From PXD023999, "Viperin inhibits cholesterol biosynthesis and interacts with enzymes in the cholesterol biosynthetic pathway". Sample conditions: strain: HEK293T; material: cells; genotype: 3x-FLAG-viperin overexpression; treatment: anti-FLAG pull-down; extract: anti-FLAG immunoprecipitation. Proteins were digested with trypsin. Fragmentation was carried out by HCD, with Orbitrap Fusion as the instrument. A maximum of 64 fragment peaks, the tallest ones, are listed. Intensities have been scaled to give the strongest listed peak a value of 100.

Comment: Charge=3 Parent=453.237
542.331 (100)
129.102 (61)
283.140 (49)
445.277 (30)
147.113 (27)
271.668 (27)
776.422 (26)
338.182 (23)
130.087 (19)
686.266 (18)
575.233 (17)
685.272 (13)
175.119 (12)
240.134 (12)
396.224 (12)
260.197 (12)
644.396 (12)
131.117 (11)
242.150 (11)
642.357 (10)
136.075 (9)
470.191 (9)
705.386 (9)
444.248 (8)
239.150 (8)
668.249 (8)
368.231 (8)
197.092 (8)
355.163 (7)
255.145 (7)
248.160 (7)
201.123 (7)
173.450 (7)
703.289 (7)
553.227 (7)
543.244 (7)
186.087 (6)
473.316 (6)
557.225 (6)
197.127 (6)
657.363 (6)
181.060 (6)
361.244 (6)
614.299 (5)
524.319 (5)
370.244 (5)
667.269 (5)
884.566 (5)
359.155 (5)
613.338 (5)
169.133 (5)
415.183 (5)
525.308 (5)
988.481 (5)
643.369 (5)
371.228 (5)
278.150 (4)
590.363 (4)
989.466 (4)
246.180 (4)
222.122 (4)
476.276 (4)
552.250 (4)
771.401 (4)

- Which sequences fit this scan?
    LQKDDTDPGQLK (0.99)

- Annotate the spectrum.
  y1-H2O: 129.102
y1-NH3: 130.087
y1: 147.113
b2: 242.150
y2: 260.197
y5^2+: 271.668
PGQ internal: 283.140
KDD internal: 359.155
b3: 370.244
y3-NH3: 371.228
PGQL internal: 396.224
y4: 445.277
y5-NH3: 525.308
y5: 542.331
y11-NH3^2+: 614.299
y6: 657.363

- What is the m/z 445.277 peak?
  The signal at m/z 445.277 is annotated y4: the last 4 residues (GQLK), charge 1+.

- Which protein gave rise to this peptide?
  Origin recognition complex subunit 5 (ORC5, O43913), residues 281 to 292.

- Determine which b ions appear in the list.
  b2 and b3.

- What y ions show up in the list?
  y1, y2, y4, y5 and y6.